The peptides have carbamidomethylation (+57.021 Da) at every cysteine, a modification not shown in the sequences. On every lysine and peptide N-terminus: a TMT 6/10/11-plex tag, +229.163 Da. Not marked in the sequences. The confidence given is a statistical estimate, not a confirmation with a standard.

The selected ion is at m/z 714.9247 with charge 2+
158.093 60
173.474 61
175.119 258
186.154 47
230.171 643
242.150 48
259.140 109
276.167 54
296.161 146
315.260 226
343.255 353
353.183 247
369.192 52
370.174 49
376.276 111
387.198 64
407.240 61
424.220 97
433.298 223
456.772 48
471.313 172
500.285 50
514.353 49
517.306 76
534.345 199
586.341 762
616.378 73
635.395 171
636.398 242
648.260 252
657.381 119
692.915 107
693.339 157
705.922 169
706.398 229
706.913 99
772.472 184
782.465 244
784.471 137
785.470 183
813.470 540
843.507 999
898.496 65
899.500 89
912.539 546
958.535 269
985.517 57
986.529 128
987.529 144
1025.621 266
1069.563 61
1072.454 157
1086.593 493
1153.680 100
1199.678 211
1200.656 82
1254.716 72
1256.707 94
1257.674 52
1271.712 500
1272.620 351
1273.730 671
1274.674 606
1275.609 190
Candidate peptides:
1. LQDAGVVLQTR | 0.99
Formula: C59[13C]4H110N17[15N]O19 | Precursor error: +3.4 ppm | Explained intensity: 51% | Bonds covered: 9 of 10 | Source protein: Uncharacterized protein (CHLRE_17g741950v5, A0A2K3CRT2) | Organism: Chlamydomonas reinhardtii | Neutral mass: 1427.835 Da | Order not fixed by the main ion series: G5-V6
Fragment ions:
158.093 60 y1-17
173.474 61 unassigned
175.119 258 y1
186.154 47 unassigned
230.171 643 intact tag
242.150 48 int. LQ
259.140 109 y2-17
276.167 54 y2
296.161 146 unassigned
315.260 226 a1
343.255 353 b1
353.183 247 unassigned
369.192 52 unassigned
370.174 49 unassigned
376.276 111 unassigned
387.198 64 y3-17
407.240 61 unassigned
424.220 97 unassigned
433.298 223 unassigned
456.772 48 unassigned
471.313 172 b2
500.285 50 y4-17
514.353 49 unassigned
517.306 76 y4
534.345 199 unassigned
586.341 762 b3
616.378 73 y5
635.395 171 unassigned
636.398 242 unassigned
648.260 252 unassigned
657.381 119 b4
692.915 107 unassigned
693.339 157 unassigned
705.922 169 prec-18^2+
706.398 229 unassigned
706.913 99 unassigned
772.472 184 y7
782.465 244 unassigned
784.471 137 unassigned
785.470 183 a6
813.470 540 b6
843.507 999 y8
898.496 65 unassigned
899.500 89 unassigned
912.539 546 b7
958.535 269 y9
985.517 57 unassigned
986.529 128 unassigned
987.529 144 unassigned
1025.621 266 b8
1069.563 61 y10-17
1072.454 157 unassigned
1086.593 493 y10
1153.680 100 b9
1199.678 211 unassigned
1200.656 82 unassigned
1254.716 72 unassigned
1256.707 94 unassigned
1257.674 52 unassigned
1271.712 500 unassigned
1272.620 351 unassigned
1273.730 671 unassigned
1274.674 606 unassigned
1275.609 190 unassigned

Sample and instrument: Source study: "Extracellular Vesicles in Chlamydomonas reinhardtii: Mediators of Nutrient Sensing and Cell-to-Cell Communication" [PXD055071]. This sample is of Chlamydomonas reinhardtii origin. Sample details: material: extracellular vesicles from culture medium. Proteins were digested with trypsin. For these measurements the instrument was Orbitrap Fusion and fragmentation was done by HCD.